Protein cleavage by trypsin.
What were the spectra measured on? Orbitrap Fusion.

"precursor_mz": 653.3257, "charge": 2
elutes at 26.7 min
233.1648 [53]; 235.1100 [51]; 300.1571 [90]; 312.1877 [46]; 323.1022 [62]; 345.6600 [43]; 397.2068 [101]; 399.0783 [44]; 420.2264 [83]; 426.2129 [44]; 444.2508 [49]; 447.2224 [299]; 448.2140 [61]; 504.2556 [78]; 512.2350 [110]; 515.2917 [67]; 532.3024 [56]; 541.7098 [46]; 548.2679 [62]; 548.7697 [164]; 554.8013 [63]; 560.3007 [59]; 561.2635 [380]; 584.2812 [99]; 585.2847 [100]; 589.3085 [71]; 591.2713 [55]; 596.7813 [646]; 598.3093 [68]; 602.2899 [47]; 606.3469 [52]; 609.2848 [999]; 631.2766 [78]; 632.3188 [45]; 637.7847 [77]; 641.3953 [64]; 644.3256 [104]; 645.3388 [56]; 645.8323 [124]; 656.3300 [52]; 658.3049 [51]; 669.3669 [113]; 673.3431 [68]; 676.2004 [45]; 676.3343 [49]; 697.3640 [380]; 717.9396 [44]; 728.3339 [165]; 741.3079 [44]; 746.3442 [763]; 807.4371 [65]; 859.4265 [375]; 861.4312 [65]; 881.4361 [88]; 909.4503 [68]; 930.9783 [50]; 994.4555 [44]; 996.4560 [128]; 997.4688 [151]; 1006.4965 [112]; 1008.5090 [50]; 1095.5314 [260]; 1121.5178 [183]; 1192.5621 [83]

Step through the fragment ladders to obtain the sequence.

A precursor at m/z 653.3257 with charge 2+ means a neutral mass of 1304.637 Da.

y fragments, read from the C-terminus, starting with one water and one proton (19.018):
y? 397.2068: +378.1890 = a gap that this step does not resolve
y? 512.2350: +115.0282 = D
y? 609.2848: +97.0498 = P
y? 746.3442: +137.0594 = H
y? 859.4265: +113.0823 = L/I
y? 1006.4965: +147.0700 = F
y? 1121.5178: +115.0213 = D
y? 1192.5621: +71.0443 = A
MH+ minus the last y ion: 113.08 = L/I

From the N-terminus, the b series, with one proton (1.007) as its origin:
b? 300.1571: +299.1498 = possibly L/I + W (order not shown)
b? 447.2224: +147.0653 = F
b? 560.3007: +113.0783 = L/I
b? 697.3640: +137.0633 = H
b? 909.4503: +212.0863 = possibly D + P (order not shown)
What is left from the last b ion to MH+ less water: 378.18 = a gap that this step does not resolve

That gives LADFLHPD{378.1890}; these steps do not settle the rest. Any L could be I.

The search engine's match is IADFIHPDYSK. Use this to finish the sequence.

YSK accounts for the 378.1890 gap (calc. 378.190).
Calculated mass 1304.640 Da; observed 1304.637 Da.

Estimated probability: 99%
Annotated peaks: 397.2068 y3; 512.2350 y4; 609.2848 y5; 746.3442 y6; 859.4265 y7; 1006.4965 y8; 1121.5178 y9; 561.2635 y9 2+; 1192.5621 y10; 596.7813 y10 2+; 300.1571 b3; 447.2224 b4; 560.3007 b5; 697.3640 b6; 909.4503 b8; 591.2713 y5-H2O; 728.3339 y6-H2O; 669.3669 a6; 644.3256 prec-H2O 2+